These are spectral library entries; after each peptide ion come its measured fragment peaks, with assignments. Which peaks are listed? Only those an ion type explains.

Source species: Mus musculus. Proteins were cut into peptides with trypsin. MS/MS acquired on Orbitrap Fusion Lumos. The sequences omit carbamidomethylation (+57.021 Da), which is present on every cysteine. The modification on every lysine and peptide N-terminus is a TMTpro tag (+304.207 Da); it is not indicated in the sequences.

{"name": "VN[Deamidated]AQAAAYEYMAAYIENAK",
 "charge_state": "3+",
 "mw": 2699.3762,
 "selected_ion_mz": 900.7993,
 "mz": [136.08,207.11,235.11,265.12,293.11,305.21,364.15,376.29,404.28,451.32,456.18,519.31,522.36,590.35,636.40,690.41,718.40,748.42,765.44,789.44,860.48,878.53,931.52,1041.59,1094.58,1112.63,1223.62,1386.68],
 "rel_int": [41.9,3.5,6.1,3.0,14.8,14.9,6.7,3.8,12.3,44.8,2.6,16.8,13.5,9.2,11.2,3.1,30.0,4.2,16.3,57.9,72.0,7.8,100.0,5.1,29.6,2.5,33.0,3.1],
 "ann": ["imm. Y","int. AY-CO","int. AY","int. YE-CO","int. YE","intact tag","int. AYE","a1","b1","y1","int. YEY","b2","y2","b3","y3","a4","b4","y4-NH3","y4","b5","b6","y5","b7","y6","b8","y7","b9","b10"]}
Estimated probability: 0.99

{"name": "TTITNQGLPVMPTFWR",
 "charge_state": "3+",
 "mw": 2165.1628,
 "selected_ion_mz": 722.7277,
 "mz": [120.08,158.09,159.09,169.13,175.12,181.10,186.09,197.13,199.11,216.10,243.11,300.13,305.21,328.17,344.17,346.18,361.20,406.26,489.30,491.24,507.31,508.27,532.26,592.40,602.38,609.31,620.39,689.34,703.43,706.37,817.47,820.38,835.48,837.41,936.47,946.52,963.54,1003.54,1016.50,1020.56,1033.53,1105.65,1133.65,1146.61,1203.63],
 "rel_int": [3.2,2.8,2.3,14.2,7.8,2.9,2.9,14.5,1.8,4.2,4.9,2.2,2.6,4.8,4.4,3.6,2.5,7.1,8.0,2.7,26.3,2.2,2.2,8.3,7.2,2.6,34.7,6.9,8.7,27.6,1.9,2.9,10.2,18.3,8.9,2.1,10.1,9.7,4.3,26.7,100.0,2.4,2.0,2.4,7.9],
 "ann": ["imm. F","y1-NH3","imm. W","int. PV-CO","y1","int. PT-H2O","int. QG","int. PV","int. PT","int. TN","int. NQ","int. NQG","intact tag","int. PVM","y2-NH3","int. PTF","y2","b1","b2-H2O","y3-NH3","b2","y3","int. PTFW","a3","b3-H2O","y4","b3","y5-NH3","b4-H2O","y5","b5-H2O","y6-NH3","b5","y6","y7","b6-NH3","b6","b7-NH3","y8-NH3","b7","y8","a8","b8","y9","y10"]}
Estimated probability: 0.99